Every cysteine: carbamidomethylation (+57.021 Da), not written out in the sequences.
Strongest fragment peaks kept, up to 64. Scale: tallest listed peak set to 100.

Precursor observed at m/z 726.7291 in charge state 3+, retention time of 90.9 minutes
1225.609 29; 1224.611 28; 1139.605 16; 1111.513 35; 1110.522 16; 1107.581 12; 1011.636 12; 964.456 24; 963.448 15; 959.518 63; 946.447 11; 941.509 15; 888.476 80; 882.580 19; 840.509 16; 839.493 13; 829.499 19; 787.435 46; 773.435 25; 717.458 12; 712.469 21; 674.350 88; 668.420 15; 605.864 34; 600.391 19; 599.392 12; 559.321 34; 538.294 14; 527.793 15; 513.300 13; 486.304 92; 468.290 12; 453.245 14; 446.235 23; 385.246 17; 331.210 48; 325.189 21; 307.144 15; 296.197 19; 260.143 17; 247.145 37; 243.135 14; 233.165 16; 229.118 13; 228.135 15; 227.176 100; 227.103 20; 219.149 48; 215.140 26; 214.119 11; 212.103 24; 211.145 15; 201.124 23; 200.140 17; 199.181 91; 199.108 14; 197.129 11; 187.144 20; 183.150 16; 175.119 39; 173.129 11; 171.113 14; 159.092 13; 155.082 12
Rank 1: VFMKPGLPTTFATLDIDGVR - high
PTMs: none; Theoretical neutral mass: 2177.1555 Da; Mass error: +4.6 ppm; Share of listed intensity explained: 34%; Bond coverage: 10 of 19; Species: Mus musculus
Ions assigned: 175.119 -> y(1), 219.149 -> a(2), 247.145 -> b(2), 331.210 -> y(3), 446.235 -> y(4), 527.793 -> b(10)-H2O²⁺, 559.321 -> y(5), 674.350 -> y(6), 773.435 -> b(7), 787.435 -> y(7), 888.476 -> y(8), 941.509 -> y(9)-H2O, 959.518 -> y(9)

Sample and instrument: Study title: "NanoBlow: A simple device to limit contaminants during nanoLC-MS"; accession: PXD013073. Derived from Mus musculus. The sample: material: brain tryptic digest; dose: 100 ng peptide injected. Proteins were digested with trypsin. Setup: Q Exactive, HCD.